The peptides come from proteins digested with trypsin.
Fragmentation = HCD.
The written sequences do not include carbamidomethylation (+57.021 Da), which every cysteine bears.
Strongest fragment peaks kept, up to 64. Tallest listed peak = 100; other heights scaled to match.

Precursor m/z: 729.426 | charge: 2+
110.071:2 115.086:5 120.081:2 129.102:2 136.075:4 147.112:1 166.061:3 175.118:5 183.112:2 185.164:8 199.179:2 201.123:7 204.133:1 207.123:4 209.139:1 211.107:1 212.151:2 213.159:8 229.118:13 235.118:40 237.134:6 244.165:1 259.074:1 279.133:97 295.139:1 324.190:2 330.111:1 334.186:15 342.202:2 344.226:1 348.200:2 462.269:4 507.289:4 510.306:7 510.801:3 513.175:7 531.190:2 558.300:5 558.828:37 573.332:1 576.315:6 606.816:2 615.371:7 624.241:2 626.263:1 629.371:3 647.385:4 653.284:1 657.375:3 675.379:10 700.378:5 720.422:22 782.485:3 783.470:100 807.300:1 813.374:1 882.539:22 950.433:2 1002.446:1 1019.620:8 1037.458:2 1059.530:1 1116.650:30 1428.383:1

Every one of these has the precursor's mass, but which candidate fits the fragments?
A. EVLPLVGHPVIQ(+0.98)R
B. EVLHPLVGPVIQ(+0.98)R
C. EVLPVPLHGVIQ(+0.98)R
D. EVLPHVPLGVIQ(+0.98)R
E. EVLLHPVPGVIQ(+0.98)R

D: EVLPHVPLGVIQ(+0.98)R. Matched b and y ion counts: 7 for A, 8 for B, 8 for C, 12 for D and 7 for E.

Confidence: 0.99
Peak assignments: 110.071 (immonium H), 175.118 (y1), 185.164 (internal VL-CO), 201.123 (a2), 207.123 (internal PH-CO), 209.139 (internal HV-CO), 211.107 (b2-H2O), 213.159 (internal VL), 229.118 (b2), 235.118 (internal PH), 237.134 (internal HV), 324.190 (b3-H2O), 334.186 (internal PHV), 342.202 (b3), 348.200 (internal LPH), 510.306 (y9^2+), 558.300 (b5-H2O), 558.828 (y10^2+), 573.332 (y5), 576.315 (b5), 615.371 (y11^2+), 647.385 (a6), 657.375 (b6-H2O), 675.379 (b6), 720.422 (parent-H2O^2+), 783.470 (y7), 882.539 (y8), 1116.650 (y10)